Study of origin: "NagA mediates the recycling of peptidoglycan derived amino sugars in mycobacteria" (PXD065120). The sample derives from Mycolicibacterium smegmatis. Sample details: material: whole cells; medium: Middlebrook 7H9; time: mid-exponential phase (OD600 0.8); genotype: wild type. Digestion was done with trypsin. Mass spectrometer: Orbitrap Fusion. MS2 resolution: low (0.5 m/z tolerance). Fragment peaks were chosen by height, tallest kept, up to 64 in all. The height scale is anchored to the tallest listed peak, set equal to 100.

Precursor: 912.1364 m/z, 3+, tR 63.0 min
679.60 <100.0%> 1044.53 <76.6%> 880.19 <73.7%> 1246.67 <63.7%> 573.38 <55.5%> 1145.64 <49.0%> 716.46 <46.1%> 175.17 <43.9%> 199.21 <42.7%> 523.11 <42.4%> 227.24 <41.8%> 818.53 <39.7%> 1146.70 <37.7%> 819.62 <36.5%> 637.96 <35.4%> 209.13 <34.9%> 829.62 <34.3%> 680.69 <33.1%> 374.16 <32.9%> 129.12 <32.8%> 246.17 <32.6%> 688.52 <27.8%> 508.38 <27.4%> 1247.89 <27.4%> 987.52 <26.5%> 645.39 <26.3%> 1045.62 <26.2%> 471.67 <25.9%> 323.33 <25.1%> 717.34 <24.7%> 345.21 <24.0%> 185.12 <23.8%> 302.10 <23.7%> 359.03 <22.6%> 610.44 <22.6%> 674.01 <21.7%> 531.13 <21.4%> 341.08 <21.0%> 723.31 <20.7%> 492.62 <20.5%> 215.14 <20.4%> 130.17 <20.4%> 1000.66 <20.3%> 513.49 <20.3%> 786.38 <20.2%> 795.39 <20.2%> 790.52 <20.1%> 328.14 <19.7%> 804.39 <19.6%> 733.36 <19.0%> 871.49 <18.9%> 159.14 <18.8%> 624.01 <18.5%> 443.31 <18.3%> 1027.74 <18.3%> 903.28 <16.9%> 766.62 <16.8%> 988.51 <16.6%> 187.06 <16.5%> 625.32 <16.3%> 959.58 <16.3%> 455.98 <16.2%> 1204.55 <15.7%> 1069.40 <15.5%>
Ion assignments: y1 +R (175.17), y2 +A (246.17), y3 +V (345.21), y4 +Y (508.38), y5 +H (645.39), y5^2 (323.33), y6 +A (716.46), y6^2 (359.03), y7 +I (829.62), y9 +GT (987.52), y10 +G (1044.53), y10^2 (523.11), y12 +TT (1246.67), y12^2 (624.01), y19^2 (1027.74), b2 +LL (227.24), b3 +F (374.16), b5 +VH (610.44), b7 +AH (818.53), b11^2 (637.96), b12^2 +T (688.52), b17^2 (903.28), b19^3 +TI (674.01), a2 (199.21), a7 (790.52), b10^2 or y11^2 (573.38), b12-H2O^2 or y19-H2O^3 (679.60), y15^2 or b14^2 (795.39), y11 or b10 (1145.64), y6+i (717.34), y9+i (988.51)
Match: LLFVHAHPDDETLTTGGTIAHYVAR
Confidence: secure, 99%
Molecular formula: C123H188N34O37 | Theoretical neutral mass: 2733.3875 Da | Precursor error: -0.0 ppm | Protein: 1D-myo-inositol 2-acetamido-2-deoxy-alpha-D-glucopyranoside deacetylase (mshB, A0R2I7) | Protein positions: 9-33 | Measured neutral mass: 2733.387 Da | Residues the ladder does not order: V4-H5, P8-E11